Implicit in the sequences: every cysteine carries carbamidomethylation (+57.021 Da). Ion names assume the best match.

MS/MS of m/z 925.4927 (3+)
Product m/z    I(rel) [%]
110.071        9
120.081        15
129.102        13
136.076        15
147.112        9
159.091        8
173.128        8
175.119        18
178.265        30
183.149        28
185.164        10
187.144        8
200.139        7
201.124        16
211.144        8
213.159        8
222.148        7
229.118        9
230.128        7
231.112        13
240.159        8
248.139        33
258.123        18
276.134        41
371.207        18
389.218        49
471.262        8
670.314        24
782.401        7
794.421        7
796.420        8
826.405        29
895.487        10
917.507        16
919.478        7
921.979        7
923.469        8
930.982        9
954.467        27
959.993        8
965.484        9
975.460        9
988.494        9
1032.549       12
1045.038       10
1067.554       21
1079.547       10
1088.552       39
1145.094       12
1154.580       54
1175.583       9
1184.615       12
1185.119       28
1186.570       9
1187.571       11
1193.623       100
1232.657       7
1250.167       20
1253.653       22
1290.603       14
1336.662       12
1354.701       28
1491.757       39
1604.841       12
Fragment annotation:
m/z 175.119: y1 +R
m/z 670.314: y6
m/z 826.405: y8 +GV
m/z 954.467: y9 +Q
m/z 1067.554: y10 +L
m/z 1154.580: y11 +S
m/z 1253.653: y12 +V
m/z 1354.701: y13 +T
m/z 1491.757: y14 +H
m/z 1604.841: y15 +I
m/z 930.982: y17 2+ +QQ
m/z 988.494: y18 2+ +D
m/z 1045.038: y19 2+ +L
m/z 1088.552: y20 2+ +S
m/z 1145.094: y21 2+ +I
m/z 1193.623: y22 2+ +P
m/z 1250.167: y23 2+ +L
m/z 276.134: b2 +QF
m/z 389.218: b3 +L
m/z 921.979: y17-H2O 2+
m/z 1079.547: y20-H2O 2+
m/z 1184.615: y22-H2O 2+
m/z 1185.119: y22-NH3 2+
m/z 258.123: b2-H2O
m/z 371.207: b3-H2O
m/z 248.139: a2
m/z 919.478: p-H2O 3+
m/z 173.128: internal-IS-CO
m/z 183.149: internal-LP-CO
m/z 201.124: internal-IS
m/z 211.144: internal-LP
m/z 229.118: internal-LD
m/z 110.071: imm H
m/z 120.081: imm F
Likeliest peptide: QFLPISLDQQIHTVSLQGVSSSFSR
Estimated probability: 90%
PTMs: none | Theoretical neutral mass: 2773.4399 Da | Mass error: +5.9 ppm | Share of listed intensity explained: 72% | Organism: Saccharomyces cerevisiae | Residues the ladder does not order: Q1-F2, G18-V19, S20-S24

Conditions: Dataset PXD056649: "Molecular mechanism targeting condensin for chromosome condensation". The specimen is from Saccharomyces cerevisiae. Sample conditions: material: recombinant full-length Sgo1 with condensin holo-complex; treatment: BS3 crosslinking; extract: gel band, GluC then trypsin digest. Digestion enzyme: trypsin. Run on Orbitrap Fusion Lumos.